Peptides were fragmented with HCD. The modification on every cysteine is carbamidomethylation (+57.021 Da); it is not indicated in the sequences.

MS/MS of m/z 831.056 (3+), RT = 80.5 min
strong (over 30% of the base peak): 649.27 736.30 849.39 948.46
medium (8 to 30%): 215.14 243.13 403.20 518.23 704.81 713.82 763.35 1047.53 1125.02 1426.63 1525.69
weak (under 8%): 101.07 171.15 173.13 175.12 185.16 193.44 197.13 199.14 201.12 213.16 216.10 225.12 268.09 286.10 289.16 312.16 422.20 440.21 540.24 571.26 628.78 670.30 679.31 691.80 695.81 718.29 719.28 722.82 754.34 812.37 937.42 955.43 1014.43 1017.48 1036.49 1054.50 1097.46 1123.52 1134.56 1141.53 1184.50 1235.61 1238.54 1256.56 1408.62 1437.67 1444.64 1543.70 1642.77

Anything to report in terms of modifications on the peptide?
No, there is none to report.

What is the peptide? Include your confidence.
ELSQMQTHVSDTSVVLSMDNNR
Est. probability: 0.99

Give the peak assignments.
y6 736.30
y7 849.39
y8 948.46
y5 649.27
a2 215.14
y3 403.20
b13-18^2 713.82
y4 518.23
b2 243.13
b13-18 1426.63
y9 1047.53
y20^2 1125.02
b14-18^2 763.35
b14-18 1525.69
b4-18 440.21
internal-SQ 216.10
b12-18^2 670.30
y10 1134.56
b9 1054.50
internal-VL-28 185.16
b12^2 679.31
y13 1437.67
b13 1444.64
b14 1543.70
b3-18 312.16
internal-VL 213.16
b13^2 722.82
y1 175.12
y6-17 719.28
b2-18 225.12
internal-LS 201.12
b5-18 571.26
b9-18 1036.49
b11 1256.56
b11-18 1238.54
b8-18 937.42
b15 1642.77
b10-18 1123.52
b11^2 628.78
b10 1141.53
y11 1235.61
internal-LS-28 173.13
internal-VV-28 171.15
y2 289.16
b8 955.43
imm. Q 101.07
y6-18 718.29
y18^2 1017.48
internal-VV 199.14

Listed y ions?
y1, y2, y3, y4, y5, y6, y7, y8, y9, y10, y11, y13, y18 and y20.